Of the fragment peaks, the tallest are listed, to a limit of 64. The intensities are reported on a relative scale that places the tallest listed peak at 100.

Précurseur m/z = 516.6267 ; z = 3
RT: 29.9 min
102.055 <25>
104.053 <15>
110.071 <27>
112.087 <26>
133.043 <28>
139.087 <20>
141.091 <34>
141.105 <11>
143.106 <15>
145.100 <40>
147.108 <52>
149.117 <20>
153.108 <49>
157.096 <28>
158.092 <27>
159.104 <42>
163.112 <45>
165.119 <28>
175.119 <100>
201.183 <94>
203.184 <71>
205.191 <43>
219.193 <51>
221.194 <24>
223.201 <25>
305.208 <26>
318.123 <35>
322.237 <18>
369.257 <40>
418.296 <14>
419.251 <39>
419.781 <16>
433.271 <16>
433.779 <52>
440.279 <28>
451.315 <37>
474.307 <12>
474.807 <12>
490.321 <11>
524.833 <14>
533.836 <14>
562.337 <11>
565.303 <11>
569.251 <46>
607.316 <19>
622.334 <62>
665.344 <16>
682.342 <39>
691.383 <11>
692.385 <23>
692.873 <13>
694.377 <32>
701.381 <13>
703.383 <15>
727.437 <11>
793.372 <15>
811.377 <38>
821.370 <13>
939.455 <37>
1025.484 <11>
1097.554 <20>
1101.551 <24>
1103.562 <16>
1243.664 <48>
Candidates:
- [iTRAQ8plex]-K[iTRAQ8plex]EISFC[Carbamidomethyl]R [0.90]
Theoretical neutral mass: 1546.8751 Da
Mass error: -10.9 ppm
Neutral mass: 1546.858 Da
Stretches of unproven order: F5-C6
Peak identities: 175.12 -> y1 +R | 569.25 -> y4 +SFC[Carbamidomethyl] | 682.34 -> y5 +I | 811.38 -> y6 +E | 369.26 -> b1++ +[iTRAQ8plex]-K[iTRAQ8plex] | 433.78 -> b2++ +E | 490.32 -> b3++ +I | 533.84 -> b4++ +S | 158.09 -> y1-NH3 | 318.12 -> y2-NH3 | 793.37 -> y6-H2O | 524.83 -> b4-H2O++ | 102.06 -> immonium E | 112.09 -> immonium R-NH3 | 133.04 -> immonium C(cam)

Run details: The sample was taken from Capra hircus. Sample details: strain: Anhui white goat; material: ovary; itraq mix: prepubertal and pubertal ovaries. Proteolysis: trypsin. Spectra from Q Exactive HF.